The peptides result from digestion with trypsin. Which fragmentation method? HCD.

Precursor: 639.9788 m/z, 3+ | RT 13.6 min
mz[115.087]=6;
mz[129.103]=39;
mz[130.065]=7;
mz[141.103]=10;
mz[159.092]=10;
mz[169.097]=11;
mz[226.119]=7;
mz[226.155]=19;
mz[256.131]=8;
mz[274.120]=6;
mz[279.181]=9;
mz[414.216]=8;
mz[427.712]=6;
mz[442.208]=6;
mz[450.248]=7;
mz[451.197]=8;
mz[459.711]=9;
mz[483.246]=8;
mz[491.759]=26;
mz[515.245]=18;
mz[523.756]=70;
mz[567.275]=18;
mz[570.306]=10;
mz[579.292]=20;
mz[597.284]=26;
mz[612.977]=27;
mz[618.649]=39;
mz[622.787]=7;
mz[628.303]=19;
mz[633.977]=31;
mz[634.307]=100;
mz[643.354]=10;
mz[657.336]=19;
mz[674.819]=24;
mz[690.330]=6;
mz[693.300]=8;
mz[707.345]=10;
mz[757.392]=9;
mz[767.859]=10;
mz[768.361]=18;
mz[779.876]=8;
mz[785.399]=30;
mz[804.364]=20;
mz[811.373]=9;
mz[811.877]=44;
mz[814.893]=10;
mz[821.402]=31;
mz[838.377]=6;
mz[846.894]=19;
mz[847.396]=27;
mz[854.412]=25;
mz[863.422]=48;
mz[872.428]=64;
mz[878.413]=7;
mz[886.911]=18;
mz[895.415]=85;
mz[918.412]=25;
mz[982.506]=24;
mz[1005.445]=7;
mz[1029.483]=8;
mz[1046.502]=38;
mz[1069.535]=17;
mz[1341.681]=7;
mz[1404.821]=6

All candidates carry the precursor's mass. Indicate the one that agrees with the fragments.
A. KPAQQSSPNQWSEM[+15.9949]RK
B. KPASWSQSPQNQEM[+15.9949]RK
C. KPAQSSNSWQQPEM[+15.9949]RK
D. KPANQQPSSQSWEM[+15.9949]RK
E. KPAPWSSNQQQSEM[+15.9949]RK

It's B: KPASWSQSPQNQEM[+15.9949]RK. Matched ions (b and y): 6 for A, 17 for B, 6 for C, 7 for D and 6 for E.

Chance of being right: 99%
Labelled peaks: y1-H2O 129.103, internal PA-CO 141.103, imm. W 159.092, internal PA 169.097, internal PQ 226.119, b2 226.155, internal PAS 256.131, internal SW 274.120, b3-H2O 279.181, b8-H2O²⁺ 427.712, internal PASW 442.208, y3 450.248, y8-CH4SO²⁺ 491.759, y8-NH3²⁺ 515.245, y8²⁺ 523.756, y9²⁺ 567.275, b5 570.306, y4 579.292, b11-H2O²⁺ 597.284, precursor-CH4SO³⁺ 618.649, y10-NH3²⁺ 622.787, precursor-H2O³⁺ 633.977, precursor-NH3³⁺ 634.307, y5-CH4SO 643.354, b6 657.336, y11²⁺ 674.819, y5-NH3 690.330, y5 707.345, y6-CH4SO 757.392, y12²⁺ 767.859, b7-NH3 768.361, b7 785.399, y6-NH3 804.364, y13²⁺ 811.373, y14-CH4SO²⁺ 814.893, y6 821.402, y14-NH3²⁺ 838.377, y14²⁺ 846.894, y14²⁺ iso1 847.396, b8-H2O 854.412, y15-CH4SO²⁺ 863.422, b8 872.428, y15-NH3²⁺ 886.911, y15²⁺ 895.415, y8-CH4SO 982.506, y8-NH3 1029.483, y8 1046.502, y9-CH4SO 1069.535